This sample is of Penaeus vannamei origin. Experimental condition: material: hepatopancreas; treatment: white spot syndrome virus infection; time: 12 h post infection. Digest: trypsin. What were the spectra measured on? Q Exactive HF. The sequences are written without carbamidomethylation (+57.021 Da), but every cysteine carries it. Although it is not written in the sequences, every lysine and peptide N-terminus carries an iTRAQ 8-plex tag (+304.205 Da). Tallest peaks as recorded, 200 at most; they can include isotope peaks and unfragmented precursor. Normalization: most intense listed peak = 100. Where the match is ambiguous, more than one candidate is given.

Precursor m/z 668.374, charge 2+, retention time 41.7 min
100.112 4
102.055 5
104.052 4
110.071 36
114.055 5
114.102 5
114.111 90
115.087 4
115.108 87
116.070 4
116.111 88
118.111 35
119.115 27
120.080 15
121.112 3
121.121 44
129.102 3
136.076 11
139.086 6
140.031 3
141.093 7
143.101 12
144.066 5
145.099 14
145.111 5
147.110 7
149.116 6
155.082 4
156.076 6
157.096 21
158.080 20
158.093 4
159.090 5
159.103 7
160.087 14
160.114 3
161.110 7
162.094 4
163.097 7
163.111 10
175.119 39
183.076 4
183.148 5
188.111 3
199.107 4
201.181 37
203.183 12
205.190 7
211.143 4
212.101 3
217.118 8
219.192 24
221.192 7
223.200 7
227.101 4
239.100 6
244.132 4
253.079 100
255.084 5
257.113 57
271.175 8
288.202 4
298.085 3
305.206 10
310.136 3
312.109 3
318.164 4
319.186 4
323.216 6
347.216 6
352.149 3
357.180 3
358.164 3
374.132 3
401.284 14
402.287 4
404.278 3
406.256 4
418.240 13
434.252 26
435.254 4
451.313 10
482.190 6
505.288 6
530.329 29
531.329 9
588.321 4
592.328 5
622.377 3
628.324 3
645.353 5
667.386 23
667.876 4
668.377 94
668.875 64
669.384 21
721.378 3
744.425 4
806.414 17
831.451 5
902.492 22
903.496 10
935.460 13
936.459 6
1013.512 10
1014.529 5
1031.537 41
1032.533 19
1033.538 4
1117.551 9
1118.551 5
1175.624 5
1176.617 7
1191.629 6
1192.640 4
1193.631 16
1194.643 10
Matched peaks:
175.119 → y1 +R
288.202 → y2 +L
401.284 → y3 +L
530.329 → y4 +E
645.353 → y5 +D
744.425 → y6 +V
831.451 → y7 +S
902.492 → y8 +A
434.252 → b1 +E
505.288 → b2 +A
592.328 → b3 +S
806.414 → b5 +VD
935.460 → b6 +E
158.093 → y1-NH3
271.175 → y2-NH3
628.324 → y5-NH3
406.256 → a1
668.377 → parent++
102.055 → E immonium
114.102 → tag reporter
114.111 → tag reporter
115.108 → tag reporter
116.111 → tag reporter
118.111 → tag reporter
119.115 → tag reporter
121.112 → tag reporter
121.121 → tag reporter
402.287 → y3 iso1
435.254 → b1 iso1
531.329 → y4 iso1
668.875 → parent++ iso1
903.496 → y8 iso1
936.459 → b6 iso1
Putative peptide: EASVDELLR
Match probability: 0.99
Modifications: only the fixed ones
Elemental formula: C50[13C]7H98N15[15N]O20
Matched intensity: 48%
Backbone bonds with an ion: 8 of 8
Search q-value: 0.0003
Species: Penaeus vannamei
Order not shown by the fragments: none